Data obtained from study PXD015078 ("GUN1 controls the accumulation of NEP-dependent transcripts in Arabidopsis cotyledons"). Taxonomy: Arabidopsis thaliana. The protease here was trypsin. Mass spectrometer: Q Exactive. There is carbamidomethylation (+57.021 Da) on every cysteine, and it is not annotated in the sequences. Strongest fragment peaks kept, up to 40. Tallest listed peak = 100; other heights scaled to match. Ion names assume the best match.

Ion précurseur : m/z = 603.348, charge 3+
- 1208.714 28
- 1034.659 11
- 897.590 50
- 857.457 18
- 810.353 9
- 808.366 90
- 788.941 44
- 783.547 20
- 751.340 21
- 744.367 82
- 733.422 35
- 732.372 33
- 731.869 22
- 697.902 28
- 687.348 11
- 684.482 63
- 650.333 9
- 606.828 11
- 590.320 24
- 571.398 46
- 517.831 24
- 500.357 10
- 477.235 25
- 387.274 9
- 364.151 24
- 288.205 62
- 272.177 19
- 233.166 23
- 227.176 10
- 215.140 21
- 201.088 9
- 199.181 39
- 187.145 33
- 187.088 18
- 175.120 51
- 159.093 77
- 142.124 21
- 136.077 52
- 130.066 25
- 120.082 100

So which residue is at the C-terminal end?
That is arginine (R).

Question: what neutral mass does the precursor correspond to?
1807.022 Da, i.e. (m/z − 1.00728) × 3.

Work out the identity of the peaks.
y1 +R = 175.120, y3 +LV = 387.274, y4 +L = 500.357, y5 +A = 571.398, y6 +L = 684.482, y7 +V = 783.547, y8 +N = 897.590, y9 +H = 1034.659, y9++ = 517.831, y11 +SS = 1208.714, y12++ +W = 697.902, y13++ +A = 733.422, b2 +LT = 215.140, b6 = 687.348, y14-NH3++ = 788.941, a2 = 187.145, int(LL-CO) = 199.181, int(LL) = 227.176, imm. W = 159.093

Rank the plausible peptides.
- LTQAWSSHNVLALLVR, probability 99%

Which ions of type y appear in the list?
y1, y3, y4, y5, y6, y7, y8, y9, y11, y12 and y13.

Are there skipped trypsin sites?
No, none.

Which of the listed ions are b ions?
b2 and b6.

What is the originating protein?
Phosphomevalonate kinase, peroxisomal (PMK, Q9C6T1), residues 462 to 477 (not unique: other genes encoding it, 7).